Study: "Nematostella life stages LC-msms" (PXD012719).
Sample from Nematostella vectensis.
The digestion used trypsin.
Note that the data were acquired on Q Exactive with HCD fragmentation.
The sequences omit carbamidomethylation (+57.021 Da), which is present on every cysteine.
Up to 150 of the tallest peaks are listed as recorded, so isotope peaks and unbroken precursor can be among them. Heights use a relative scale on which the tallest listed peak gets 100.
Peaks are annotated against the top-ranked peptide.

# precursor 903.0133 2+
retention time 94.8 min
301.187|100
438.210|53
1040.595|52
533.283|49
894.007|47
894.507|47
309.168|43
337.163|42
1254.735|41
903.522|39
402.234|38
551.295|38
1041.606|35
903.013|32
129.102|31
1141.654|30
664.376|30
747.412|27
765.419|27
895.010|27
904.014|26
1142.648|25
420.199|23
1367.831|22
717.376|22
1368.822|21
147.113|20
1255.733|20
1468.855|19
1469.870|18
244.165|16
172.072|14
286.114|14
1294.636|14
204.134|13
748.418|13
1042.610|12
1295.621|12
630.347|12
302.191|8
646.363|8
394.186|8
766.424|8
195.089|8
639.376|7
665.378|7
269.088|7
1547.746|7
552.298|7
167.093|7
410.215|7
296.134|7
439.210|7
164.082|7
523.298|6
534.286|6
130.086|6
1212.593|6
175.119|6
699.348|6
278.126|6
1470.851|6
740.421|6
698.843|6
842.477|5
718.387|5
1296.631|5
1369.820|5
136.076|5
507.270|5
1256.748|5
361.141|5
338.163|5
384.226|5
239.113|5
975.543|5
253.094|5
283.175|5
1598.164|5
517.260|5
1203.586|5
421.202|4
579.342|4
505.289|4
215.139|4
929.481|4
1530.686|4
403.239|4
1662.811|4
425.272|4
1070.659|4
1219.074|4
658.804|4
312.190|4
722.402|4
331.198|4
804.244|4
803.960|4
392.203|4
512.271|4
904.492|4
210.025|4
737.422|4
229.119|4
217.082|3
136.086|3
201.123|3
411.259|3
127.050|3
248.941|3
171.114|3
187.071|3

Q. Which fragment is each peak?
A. y1 +K at 147.113, y2 +G at 204.134, y3 +P at 301.187, y4 +T at 402.234, y5 +D at 517.260, y6 +L at 630.347, y7 +S at 717.376, y10 +PLI at 1040.595, y11 +T at 1141.654, y12 +L at 1254.735, y13 +I at 1367.831, y14 +T at 1468.855, b4 at 337.163, b5 +T at 438.210, b6 +I at 551.295, b7 +L at 664.376, b8 +T at 765.419, b10 +PL at 975.543, y1-H2O at 129.102, y1-NH3 at 130.086, y3-H2O at 283.175, y4-H2O at 384.226, b5-H2O at 420.199, b6-H2O at 533.283, b7-H2O at 646.363, b8-H2O at 747.412, b12-H2O++ at 579.342, a4 at 309.168, a5 at 410.215, a6 at 523.298, precursor-H2O++ at 894.007, precursor++ at 903.013, GH-CO internal at 167.093, GH internal at 195.089, IS internal at 201.123, TI internal at 215.139, DT internal at 217.082, LD internal at 229.119, HT internal at 239.113, GHT-H2O internal at 278.126, GHT internal at 296.134, LTP internal at 312.190, PLIS internal at 411.259, ILTP internal at 425.272, y3 isotope at 302.191, b4 isotope at 338.163, y4 isotope at 403.239, b5-H2O isotope at 421.202, b5 isotope at 439.210, b6-H2O isotope at 534.286, b6 isotope at 552.298, b7 isotope at 665.378, b8-H2O isotope at 748.418, b8 isotope at 766.424, precursor-H2O++ isotope at 894.507, precursor-H2O++ 2nd isotope at 895.010, precursor++ isotope at 903.522, y10 isotope at 1041.606, y10 2nd isotope at 1042.610, y11 isotope at 1142.648, y12 isotope at 1255.733, y14 isotope at 1469.870

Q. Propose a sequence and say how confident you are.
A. AAGHTILTPLISLDTPGK
Confidence: confident

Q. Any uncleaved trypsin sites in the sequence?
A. The peptide contains none.

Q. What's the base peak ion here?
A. Ion y3 is the peak at m/z 301.187: the last 3 residues (PGK), charge 1+.